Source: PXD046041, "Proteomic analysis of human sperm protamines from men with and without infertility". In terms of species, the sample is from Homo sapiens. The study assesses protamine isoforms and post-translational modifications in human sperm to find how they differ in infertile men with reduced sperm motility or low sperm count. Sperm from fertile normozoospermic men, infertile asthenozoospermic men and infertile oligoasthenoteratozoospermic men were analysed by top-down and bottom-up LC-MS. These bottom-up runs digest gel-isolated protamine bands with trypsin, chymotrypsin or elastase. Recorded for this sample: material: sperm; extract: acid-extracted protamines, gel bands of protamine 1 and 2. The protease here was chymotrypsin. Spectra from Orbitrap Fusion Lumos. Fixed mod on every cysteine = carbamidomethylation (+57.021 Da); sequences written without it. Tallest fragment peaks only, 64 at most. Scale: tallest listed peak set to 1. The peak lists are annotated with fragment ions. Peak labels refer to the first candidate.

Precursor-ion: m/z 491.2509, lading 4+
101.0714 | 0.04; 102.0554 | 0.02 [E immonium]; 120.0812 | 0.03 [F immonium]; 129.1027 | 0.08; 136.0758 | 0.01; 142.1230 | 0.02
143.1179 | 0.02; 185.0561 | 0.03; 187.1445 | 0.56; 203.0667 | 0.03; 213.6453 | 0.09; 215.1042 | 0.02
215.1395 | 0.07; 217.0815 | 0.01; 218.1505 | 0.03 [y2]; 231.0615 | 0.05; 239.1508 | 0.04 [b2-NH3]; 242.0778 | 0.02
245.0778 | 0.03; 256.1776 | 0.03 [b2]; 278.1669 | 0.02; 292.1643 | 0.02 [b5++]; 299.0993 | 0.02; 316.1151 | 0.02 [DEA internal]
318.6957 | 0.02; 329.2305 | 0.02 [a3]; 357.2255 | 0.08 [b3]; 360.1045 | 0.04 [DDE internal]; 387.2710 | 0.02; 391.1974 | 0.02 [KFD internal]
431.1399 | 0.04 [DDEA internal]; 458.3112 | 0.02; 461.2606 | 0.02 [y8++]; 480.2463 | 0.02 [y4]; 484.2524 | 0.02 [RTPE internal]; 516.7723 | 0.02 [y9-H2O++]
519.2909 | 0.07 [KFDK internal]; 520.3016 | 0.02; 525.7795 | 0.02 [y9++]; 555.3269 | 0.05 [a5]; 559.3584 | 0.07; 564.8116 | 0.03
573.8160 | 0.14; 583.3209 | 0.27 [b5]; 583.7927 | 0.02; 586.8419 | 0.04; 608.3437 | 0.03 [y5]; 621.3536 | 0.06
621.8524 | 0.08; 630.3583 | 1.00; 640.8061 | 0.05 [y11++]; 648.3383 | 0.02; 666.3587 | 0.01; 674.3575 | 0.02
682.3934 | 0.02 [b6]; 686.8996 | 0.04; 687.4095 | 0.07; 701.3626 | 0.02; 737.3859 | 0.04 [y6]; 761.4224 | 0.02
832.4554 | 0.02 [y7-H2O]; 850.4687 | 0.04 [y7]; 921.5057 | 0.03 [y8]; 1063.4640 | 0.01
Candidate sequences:
1) VRTPEVDDEALEKFDKA - 0.99
Modified residues: none | Molecular formula: C85H136N22O31 | Precursor error: +0.2 ppm | Explained intensity: 28% | Bonds covered: 11 of 16 | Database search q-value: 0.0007 | Protein match: Beta-lactoglobulin (LGB, P02754) | Residues: 139-155 | Protein's organism: Bos taurus | Neutral mass: 1960.974 Da | Termini: one end was not made by the enzyme | Stretches of unproven order: V1-R2, P4-E5, F14-D15, K16-A17